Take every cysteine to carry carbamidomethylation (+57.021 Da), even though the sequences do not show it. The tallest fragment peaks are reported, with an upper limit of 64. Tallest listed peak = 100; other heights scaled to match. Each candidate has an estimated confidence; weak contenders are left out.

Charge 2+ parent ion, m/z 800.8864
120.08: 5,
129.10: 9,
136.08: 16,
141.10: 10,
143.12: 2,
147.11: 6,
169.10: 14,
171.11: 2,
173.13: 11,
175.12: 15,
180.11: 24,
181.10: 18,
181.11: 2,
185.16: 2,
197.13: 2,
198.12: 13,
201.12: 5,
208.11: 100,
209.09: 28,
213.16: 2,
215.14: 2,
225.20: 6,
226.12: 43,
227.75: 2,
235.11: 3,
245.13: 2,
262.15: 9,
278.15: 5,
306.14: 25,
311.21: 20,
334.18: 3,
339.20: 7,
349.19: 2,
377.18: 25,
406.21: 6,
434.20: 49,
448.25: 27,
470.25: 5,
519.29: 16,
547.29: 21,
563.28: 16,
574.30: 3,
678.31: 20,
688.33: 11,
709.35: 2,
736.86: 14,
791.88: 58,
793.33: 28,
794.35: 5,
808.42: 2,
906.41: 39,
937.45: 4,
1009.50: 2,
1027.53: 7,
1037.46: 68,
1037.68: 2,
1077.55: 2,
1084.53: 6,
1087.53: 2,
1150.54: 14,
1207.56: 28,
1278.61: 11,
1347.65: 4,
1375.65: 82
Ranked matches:
1. QPPAGIMLDDDSVSR	99%
Chemical formula: C66H109N19O25S | Theoretical neutral mass: 1599.7563 Da | Precursor mass error: +1.2 ppm | Explained intensity: 79% | Backbone bonds with an ion: 13 of 14 | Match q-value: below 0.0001 | Organism: Myxococcus xanthus | Measured neutral mass: 1599.758 Da
Identified fragments: 141.10 -> internal-PA-CO, 143.12 -> internal-GI-CO, 169.10 -> internal-PA, 171.11 -> internal-GI, 175.12 -> y1, 198.12 -> a2, 208.11 -> b2-H2O, 209.09 -> b2-NH3, 226.12 -> b2, 245.13 -> y2-NH3, 262.15 -> y2, 306.14 -> b3-NH3, 339.20 -> internal-PAGI, 377.18 -> b4-NH3, 434.20 -> b5-NH3, 448.25 -> y4, 470.25 -> internal-PAGIM, 547.29 -> b6-NH3, 563.28 -> y5, 678.31 -> y6, 688.33 -> y13++, 736.86 -> y14++, 791.88 -> precursor-H2O++, 793.33 -> y7, 906.41 -> y8, 1037.46 -> y9, 1150.54 -> y10, 1207.56 -> y11, 1278.61 -> y12, 1375.65 -> y13

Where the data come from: Biological source: Myxococcus xanthus DK 1622. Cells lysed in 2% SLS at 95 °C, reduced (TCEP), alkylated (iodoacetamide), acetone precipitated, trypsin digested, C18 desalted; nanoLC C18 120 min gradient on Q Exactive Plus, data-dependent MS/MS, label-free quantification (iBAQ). enzyme=trypsin.